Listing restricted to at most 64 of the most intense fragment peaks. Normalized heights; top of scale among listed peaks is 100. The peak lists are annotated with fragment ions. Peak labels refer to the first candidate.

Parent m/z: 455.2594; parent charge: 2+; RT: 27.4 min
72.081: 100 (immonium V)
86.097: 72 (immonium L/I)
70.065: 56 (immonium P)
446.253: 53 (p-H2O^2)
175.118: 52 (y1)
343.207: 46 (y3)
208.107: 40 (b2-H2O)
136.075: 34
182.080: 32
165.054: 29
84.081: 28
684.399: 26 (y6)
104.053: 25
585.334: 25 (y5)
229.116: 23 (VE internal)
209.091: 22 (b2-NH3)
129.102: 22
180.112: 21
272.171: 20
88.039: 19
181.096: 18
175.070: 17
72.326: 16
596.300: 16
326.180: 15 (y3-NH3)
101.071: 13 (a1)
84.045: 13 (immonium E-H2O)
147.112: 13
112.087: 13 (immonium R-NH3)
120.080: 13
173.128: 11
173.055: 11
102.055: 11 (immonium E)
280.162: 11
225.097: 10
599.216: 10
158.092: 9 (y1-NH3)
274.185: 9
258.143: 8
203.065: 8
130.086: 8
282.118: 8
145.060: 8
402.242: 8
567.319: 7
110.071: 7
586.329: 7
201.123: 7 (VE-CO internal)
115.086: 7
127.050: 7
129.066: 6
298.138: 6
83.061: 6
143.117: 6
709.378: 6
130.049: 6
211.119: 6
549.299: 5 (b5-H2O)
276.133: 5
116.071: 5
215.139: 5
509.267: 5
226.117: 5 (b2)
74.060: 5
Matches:
  QPVELPAR | 98%
Theoretical neutral mass: 908.5080 Da
Mass error: -4.1 ppm
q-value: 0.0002
Protein match: Uncharacterized protein (NITMOv2_0482, A0A0K2G7J4)
Position in protein: 96-103
Protein's organism: Nitrospira moscoviensis
Neutral mass: 908.504 Da

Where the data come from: Taxonomy: Nitrospira moscoviensis. Sample details: run type: fraction series; strain: M-1; genome: NZ_CP011801.1; material: cells; medium: NOB mineral salts medium with nitrite; setting: membrane bioreactor, steady state; extract: soluble protein fraction, high pH reversed-phase fractionated; fraction: high pH fraction 2. Digestion enzyme: trypsin. Note that the instrument was Q Exactive.